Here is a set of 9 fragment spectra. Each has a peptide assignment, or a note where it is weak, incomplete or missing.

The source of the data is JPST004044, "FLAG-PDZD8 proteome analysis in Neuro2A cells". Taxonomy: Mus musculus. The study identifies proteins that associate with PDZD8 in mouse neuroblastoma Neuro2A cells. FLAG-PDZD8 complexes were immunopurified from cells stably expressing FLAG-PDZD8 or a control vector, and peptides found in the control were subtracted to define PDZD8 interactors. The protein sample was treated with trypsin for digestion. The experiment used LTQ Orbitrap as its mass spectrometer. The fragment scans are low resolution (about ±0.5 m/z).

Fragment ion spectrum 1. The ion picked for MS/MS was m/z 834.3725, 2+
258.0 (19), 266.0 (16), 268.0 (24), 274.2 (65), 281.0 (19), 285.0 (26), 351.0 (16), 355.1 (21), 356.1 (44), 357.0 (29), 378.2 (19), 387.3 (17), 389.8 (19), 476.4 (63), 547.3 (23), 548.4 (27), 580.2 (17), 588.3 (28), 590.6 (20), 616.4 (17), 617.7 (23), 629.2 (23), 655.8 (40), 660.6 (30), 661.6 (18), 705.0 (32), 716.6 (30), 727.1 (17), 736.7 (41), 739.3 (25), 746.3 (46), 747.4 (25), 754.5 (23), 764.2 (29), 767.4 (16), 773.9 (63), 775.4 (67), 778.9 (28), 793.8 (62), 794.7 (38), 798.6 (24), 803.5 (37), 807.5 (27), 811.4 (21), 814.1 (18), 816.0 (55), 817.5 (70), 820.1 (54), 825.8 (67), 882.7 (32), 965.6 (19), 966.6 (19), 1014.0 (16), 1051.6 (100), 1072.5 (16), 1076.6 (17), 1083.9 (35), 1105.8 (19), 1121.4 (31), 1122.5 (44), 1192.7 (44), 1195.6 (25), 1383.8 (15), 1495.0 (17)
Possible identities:
#1 (+57.02)-DLDSEFEDLASDVR - 30%
#2 DLDSE(+57.02)FEDLASDVR - 15%
#3 D(+57.02)LDSEFEDLASDVR - 10%
#4 DLD(+57.02)SEFEDLASDVR - 10%
Precursor neutral mass: 1666.730 Da
Annotated peaks for the first candidate: 274.2 = y2, 476.4 = y4, 547.3 = y5, 660.6 = y6, 746.3 = b6-H2O, 747.4 = b6-H2O iso1, 764.2 = b6, 775.4 = y7, 825.8 = parent-H2O 2+, 1051.6 = y9, 1121.4 = b9, 1192.7 = b10

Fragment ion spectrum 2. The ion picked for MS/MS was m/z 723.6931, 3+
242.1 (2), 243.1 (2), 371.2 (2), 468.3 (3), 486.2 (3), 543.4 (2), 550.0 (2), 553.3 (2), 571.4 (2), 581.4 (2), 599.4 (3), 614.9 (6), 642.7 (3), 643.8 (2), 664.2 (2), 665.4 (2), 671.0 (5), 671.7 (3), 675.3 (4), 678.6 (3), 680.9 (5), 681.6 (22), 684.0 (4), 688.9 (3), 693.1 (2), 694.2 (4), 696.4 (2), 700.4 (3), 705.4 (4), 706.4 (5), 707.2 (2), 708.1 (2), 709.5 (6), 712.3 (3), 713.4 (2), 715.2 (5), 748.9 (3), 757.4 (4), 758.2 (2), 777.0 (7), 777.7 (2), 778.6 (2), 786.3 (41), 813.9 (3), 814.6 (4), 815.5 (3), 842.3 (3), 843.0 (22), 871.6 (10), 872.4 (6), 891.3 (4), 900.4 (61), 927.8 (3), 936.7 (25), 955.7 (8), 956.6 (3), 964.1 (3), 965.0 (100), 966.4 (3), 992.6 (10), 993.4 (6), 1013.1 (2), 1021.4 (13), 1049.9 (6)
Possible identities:
#1 AGIEDIETLENLSLDQH(+57.02)SK - 25%
#2 AGIEDIE(+57.02)TLENLSLDQHSK - 20%
#3 AGIEDIETLE(+57.02)NLSLDQHSK - 15%
Precursor neutral mass: 2168.057 Da
Annotated peaks for the first candidate: 371.2 = b4, 468.3 = b5-H2O, 486.2 = b5, 599.4 = b6, 786.3 = y13 2+, 871.6 = b16 2+ or y7, 900.4 = y15 2+, 1021.4 = y17 2+

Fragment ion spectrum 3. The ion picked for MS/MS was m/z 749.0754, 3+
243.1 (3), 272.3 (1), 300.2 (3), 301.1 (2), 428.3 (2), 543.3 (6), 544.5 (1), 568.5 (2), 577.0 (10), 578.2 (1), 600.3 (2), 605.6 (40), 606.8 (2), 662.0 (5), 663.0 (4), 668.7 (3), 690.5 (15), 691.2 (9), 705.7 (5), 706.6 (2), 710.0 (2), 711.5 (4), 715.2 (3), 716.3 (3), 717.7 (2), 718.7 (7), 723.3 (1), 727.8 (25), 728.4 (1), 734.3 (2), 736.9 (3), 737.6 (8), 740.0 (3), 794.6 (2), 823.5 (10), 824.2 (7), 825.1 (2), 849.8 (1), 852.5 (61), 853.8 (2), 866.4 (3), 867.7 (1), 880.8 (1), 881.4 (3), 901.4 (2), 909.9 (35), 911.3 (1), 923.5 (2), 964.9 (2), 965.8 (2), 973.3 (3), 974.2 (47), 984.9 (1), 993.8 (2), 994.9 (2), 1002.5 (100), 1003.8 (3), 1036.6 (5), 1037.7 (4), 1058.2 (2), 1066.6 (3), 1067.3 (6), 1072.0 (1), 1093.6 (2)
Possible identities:
#1 LEGQDPLLGLPPRVE(+57.02)IEANK - 20%
#2 LEGQDPLLGLPPRVEIE(+57.02)ANK - 15%
Precursor neutral mass: 2244.204 Da
Annotated peaks for the first candidate: 300.2 = b3, 543.3 = b5, 568.5 = y15 3+, 605.6 = y10 2+, 662.0 = y11 2+, 690.5 = y12 2+, 711.5 = y19 3+, 852.5 = y15 2+, 866.4 = b8, 909.9 = y16 2+, 1002.5 = y18 2+, 1036.6 = b10, 1037.7 = b10 iso1, 1066.6 = y19 2+

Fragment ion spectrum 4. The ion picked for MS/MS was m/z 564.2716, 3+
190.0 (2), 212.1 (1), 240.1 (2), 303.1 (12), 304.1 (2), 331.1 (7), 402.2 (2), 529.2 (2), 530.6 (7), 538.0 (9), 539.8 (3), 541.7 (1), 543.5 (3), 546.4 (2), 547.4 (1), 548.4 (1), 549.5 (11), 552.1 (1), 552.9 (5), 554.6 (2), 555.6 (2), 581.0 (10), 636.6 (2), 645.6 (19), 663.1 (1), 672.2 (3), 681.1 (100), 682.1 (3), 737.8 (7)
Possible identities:
#1 (+57.02)-C(+57.02)LAETPLC(+57.02)GATERR - 40%
Precursor neutral mass: 1689.793 Da
Annotated peaks: 303.1 = a2, 581.0 = y10 2+, 645.6 = y11 2+, 681.1 = y12 2+ or b12 2+, 737.8 = y13 2+

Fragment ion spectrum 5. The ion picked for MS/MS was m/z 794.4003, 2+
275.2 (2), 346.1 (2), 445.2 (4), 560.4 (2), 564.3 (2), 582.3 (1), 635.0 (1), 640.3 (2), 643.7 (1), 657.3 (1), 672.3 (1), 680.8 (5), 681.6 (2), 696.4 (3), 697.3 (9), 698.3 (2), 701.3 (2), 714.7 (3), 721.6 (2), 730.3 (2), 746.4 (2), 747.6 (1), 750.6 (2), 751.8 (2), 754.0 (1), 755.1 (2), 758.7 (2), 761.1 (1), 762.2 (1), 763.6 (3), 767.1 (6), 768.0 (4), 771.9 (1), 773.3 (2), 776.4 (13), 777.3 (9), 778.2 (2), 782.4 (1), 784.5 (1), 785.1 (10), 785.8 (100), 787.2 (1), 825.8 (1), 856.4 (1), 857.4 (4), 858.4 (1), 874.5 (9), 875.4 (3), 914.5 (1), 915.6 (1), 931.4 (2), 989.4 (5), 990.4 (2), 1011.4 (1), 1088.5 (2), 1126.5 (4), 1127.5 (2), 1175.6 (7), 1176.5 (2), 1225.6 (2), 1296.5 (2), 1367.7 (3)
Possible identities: no reliable match
Precursor neutral mass: 1586.786 Da

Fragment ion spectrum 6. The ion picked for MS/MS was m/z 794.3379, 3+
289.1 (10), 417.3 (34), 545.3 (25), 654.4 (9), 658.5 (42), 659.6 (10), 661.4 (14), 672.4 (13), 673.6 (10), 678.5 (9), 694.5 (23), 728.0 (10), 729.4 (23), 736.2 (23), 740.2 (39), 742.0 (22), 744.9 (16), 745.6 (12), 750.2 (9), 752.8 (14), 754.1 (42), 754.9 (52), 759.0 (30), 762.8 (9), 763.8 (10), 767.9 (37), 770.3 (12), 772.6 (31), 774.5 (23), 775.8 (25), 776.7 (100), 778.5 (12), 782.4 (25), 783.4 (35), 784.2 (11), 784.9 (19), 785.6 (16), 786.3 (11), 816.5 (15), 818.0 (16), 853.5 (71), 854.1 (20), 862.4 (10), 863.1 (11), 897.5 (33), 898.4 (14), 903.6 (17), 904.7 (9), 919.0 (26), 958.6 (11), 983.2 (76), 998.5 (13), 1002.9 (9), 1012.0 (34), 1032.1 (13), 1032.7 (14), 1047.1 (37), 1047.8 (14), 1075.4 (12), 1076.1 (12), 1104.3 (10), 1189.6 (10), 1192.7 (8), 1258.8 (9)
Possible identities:
#1 (+57.02)-M(+15.99)NPRQEEC(+57.02)AC(+57.02)ESSALQGAGGR - 30%
#2 M(+15.99)NPRQEE(+57.02)C(+57.02)AC(+57.02)ESSALQGAGGR - 20%
#3 M(+15.99)NPRQE(+57.02)EC(+57.02)AC(+57.02)ESSALQGAGGR - 15%
Precursor neutral mass: 2379.992 Da
Annotated peaks for the first candidate: 289.1 = y3, 417.3 = y5, 545.3 = y6, 658.5 = y7, 659.6 = y7 iso1, 729.4 = y8, 740.2 = b11 2+, 774.5 = b12-H2O 2+, 776.7 = y15 2+, 783.4 = b12 2+, 816.5 = y9, 818.0 = b13-H2O 2+, 853.5 = b14-H2O 2+, 862.4 = b14 2+, 903.6 = y10, 904.7 = y10 iso1, 919.0 = b15 2+, 958.6 = b7, 983.2 = b16 2+, 1032.1 = y19 2+, 1047.1 = b18 2+, 1075.4 = b19 2+, 1104.3 = b20 2+, 1189.6 = b9, 1192.7 = y12

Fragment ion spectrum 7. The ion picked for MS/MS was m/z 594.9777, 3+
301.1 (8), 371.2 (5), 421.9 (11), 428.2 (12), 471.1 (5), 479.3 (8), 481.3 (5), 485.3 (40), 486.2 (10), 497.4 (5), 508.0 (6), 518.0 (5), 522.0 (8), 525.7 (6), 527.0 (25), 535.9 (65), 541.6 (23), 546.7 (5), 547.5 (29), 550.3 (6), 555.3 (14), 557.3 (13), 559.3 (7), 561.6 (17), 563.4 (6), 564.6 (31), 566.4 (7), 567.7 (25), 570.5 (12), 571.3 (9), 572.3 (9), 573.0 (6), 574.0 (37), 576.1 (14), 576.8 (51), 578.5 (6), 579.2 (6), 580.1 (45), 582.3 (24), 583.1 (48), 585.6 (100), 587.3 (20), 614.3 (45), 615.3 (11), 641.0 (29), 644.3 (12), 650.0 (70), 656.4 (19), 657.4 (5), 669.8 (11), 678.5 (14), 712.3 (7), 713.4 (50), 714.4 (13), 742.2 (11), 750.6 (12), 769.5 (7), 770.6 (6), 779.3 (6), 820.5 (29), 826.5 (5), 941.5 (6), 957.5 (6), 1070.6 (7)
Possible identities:
#1 TRLSEPGTDLVE(+57.02)PSPK - 40%
#2 TRLSEPGTDLVEPSPK(+57.02) - 25%
Precursor neutral mass: 1781.911 Da
Annotated peaks for the first candidate: 421.9 = b8 2+, 428.2 = y4, 479.3 = b9 2+, 522.0 = y9 2+, 527.0 = b10-H2O 2+, 535.9 = b10 2+, 550.3 = y10 2+, 559.3 = a5, 561.6 = y15 3+, 585.6 = b11 2+, 587.3 = b5, 614.3 = y5, 615.3 = y5 iso1, 656.4 = a6, 678.5 = b12 2+, 713.4 = y6, 714.4 = y6 iso1, 826.5 = y7, 941.5 = y8, 957.5 = b9, 1070.6 = b10

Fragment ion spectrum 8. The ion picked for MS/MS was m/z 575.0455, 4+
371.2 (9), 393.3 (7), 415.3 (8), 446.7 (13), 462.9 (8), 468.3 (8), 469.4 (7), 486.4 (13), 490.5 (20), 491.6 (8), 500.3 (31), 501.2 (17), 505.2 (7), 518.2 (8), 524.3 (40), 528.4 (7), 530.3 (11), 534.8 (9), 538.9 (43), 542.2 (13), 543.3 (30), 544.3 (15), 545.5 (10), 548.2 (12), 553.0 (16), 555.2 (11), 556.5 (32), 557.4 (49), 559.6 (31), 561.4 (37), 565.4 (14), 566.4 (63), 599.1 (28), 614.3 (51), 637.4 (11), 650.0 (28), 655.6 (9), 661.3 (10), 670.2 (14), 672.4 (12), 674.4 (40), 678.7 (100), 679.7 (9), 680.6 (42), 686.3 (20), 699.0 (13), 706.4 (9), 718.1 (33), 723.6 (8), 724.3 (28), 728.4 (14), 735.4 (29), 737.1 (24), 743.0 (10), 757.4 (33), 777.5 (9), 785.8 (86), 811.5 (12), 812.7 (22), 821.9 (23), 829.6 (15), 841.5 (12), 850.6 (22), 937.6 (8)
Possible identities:
#1 AGIEDIETLENLSLDQH(+57.02)SKK - 50%
#2 AGIEDIETLENLSLDQHSK(+57.02)K - 5%
#3 AGIEDIETLENLSLD(+57.02)QHSKK - 5%
Precursor neutral mass: 2296.153 Da
Annotated peaks for the first candidate: 371.2 = b4, 415.3 = b8 2+, 468.3 = b5-H2O, 486.4 = b5, 524.3 = y13 3+, 556.5 = y4, 614.3 = y10 2+, 650.0 = b12 2+, 678.7 = y11 2+, 728.4 = b7, 785.8 = y13 2+, 829.6 = b8

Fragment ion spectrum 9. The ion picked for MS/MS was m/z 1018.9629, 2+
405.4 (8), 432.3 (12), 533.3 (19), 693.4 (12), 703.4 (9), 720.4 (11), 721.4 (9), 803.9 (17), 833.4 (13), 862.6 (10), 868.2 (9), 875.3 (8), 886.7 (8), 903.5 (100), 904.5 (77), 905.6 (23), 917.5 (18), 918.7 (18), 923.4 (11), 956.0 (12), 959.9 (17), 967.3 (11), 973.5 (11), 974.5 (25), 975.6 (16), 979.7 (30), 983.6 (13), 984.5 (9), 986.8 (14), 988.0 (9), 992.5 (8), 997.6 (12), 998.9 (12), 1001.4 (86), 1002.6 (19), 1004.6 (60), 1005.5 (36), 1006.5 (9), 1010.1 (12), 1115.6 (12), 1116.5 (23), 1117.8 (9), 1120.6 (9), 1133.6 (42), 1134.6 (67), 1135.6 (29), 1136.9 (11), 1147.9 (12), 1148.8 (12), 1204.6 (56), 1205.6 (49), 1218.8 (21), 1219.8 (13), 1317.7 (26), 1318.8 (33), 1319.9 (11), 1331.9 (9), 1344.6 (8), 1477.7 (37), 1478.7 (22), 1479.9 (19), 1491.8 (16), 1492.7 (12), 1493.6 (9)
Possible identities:
#1 C(+71.04)QEKC(+57.02)LAETPLC(+57.02)GATER - 65%
Precursor neutral mass: 2035.911 Da
Annotated peaks: 405.4 = y3, 432.3 = b3, 533.3 = y5, 693.4 = y6, 703.4 = b5-NH3, 720.4 = b5, 833.4 = b6, 868.2 = y15 2+, 903.5 = y8, 1004.6 = y9, 1005.5 = y9 iso1, 1010.1 = parent-H2O 2+, 1115.6 = y10-H2O, 1116.5 = b9-H2O or y10-NH3, 1133.6 = y10, 1134.6 = b9, 1135.6 = b9 iso1, 1204.6 = y11, 1205.6 = y11 iso1, 1317.7 = y12, 1344.6 = b11, 1477.7 = y13, 1478.7 = y13 iso1